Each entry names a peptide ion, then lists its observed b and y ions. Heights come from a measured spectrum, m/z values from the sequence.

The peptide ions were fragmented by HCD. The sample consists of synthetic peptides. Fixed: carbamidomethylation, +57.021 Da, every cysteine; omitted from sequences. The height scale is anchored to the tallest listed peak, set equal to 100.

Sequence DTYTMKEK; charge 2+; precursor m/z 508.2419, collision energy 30
147.113 | 45% (y1+)
217.082 | 39% (b2+)
276.155 | 15% (y2+)
318.673 | 3% (y5++)
400.205 | 44% (y6++)
404.250 | 16% (y3+)
450.728 | 27% (y7++)
481.193 | 3% (b4+)
535.291 | 27% (y4+)
636.339 | 100% (y5+)
799.402 | 94% (y6+)
869.371 | 5% (b7+)

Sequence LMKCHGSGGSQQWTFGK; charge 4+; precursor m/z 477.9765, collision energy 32
147.113 | 28% (y1+)
176.105 | 2% (y3++)
204.134 | 81% (y2+)
226.629 | 6% (y4++)
245.132 | 13% (b2+)
351.203 | 75% (y3+)
407.689 | 3% (b7++)
436.199 | 3% (b8++)
452.250 | 100% (y4+)
464.710 | 27% (b9++)
508.226 | 48% (b10++)
533.257 | 6% (b4+)
572.255 | 30% (b11++)
636.285 | 10% (b12++)
638.330 | 71% (y5+)
670.316 | 11% (b5+)
766.388 | 12% (y6+)
928.413 | 9% (b9+)
1015.445 | 5% (b10+)
1143.503 | 3% (b11+)

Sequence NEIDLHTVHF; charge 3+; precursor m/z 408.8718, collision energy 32
166.086 | 86% (y1+)
244.093 | 11% (b2+)
252.134 | 9% (y4++)
303.145 | 72% (y2+)
320.664 | 88% (y5++)
357.177 | 2% (b3+)
377.206 | 36% (y6++)
402.214 | 15% (y3+)
434.719 | 100% (y7++)
491.261 | 24% (y8++)
503.261 | 48% (y4+)
640.320 | 41% (y5+)
753.404 | 7% (y6+)
868.431 | 12% (y7+)

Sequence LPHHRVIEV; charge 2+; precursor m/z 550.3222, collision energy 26
211.144 | 3% (b2+)
247.129 | 2% (y2+)
348.203 | 5% (b3+)
370.719 | 3% (b6++)
376.724 | 3% (y6++)
427.261 | 7% (b7++)
445.254 | 100% (y7++)
491.783 | 8% (b8++)
493.780 | 28% (y8++)
615.382 | 3% (y5+)
752.441 | 14% (y6+)
889.500 | 12% (y7+)